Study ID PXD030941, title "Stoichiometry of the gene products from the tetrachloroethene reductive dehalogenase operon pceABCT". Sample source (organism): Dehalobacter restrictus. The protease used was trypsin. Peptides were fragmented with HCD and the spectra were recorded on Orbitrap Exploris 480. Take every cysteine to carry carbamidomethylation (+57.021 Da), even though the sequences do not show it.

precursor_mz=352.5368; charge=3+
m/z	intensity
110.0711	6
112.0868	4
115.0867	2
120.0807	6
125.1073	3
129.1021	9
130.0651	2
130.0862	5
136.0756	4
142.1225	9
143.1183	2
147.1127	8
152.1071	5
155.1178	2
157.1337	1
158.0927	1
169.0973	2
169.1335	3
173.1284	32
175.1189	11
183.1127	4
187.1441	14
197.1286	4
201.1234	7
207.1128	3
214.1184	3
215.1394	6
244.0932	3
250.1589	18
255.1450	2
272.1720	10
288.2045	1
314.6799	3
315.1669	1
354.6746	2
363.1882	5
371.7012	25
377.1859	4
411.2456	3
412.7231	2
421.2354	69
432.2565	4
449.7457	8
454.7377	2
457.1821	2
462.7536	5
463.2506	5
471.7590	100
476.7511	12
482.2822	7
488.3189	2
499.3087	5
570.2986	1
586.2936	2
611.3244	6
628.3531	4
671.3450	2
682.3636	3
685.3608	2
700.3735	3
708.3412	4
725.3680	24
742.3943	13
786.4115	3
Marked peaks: 112.09: R-NH3 immonium, 158.09: y1-NH3, 173.13: int TV-CO, 175.12: y1, 183.11: int TV-H2O, 187.14: a2, 197.13: b2-H2O, 201.12: int TV, 214.12: int VN, 215.14: b2, 244.09: int NE, 250.16: y4 2+, 255.15: y2-NH3, 272.17: y2, 314.68: y5 2+, 315.17: int TVN, 363.19: y6-NH3 2+, 371.70: y6 2+, 411.25: y3-NH3, 412.72: y7-NH3 2+, 421.24: y7 2+, 462.75: y8-H2O 2+, 463.25: y8-NH3 2+, 471.76: y8 2+, 482.28: y4-NH3, 499.31: y4, 611.32: y5-NH3, 628.35: y5, 725.37: y6-NH3, 742.39: y6
Possible sequences:
1. LTVNEARPR [very strong]
PTMs: none
Monoisotopic mass: 1054.5883 Da
From protein: RNA-binding protein (GQ588_03120, A0A857DFX5)
Location: 73-81
Organism: Dehalobacter restrictus
Observed mass: 1054.589 Da
Termini: one end was not made by the enzyme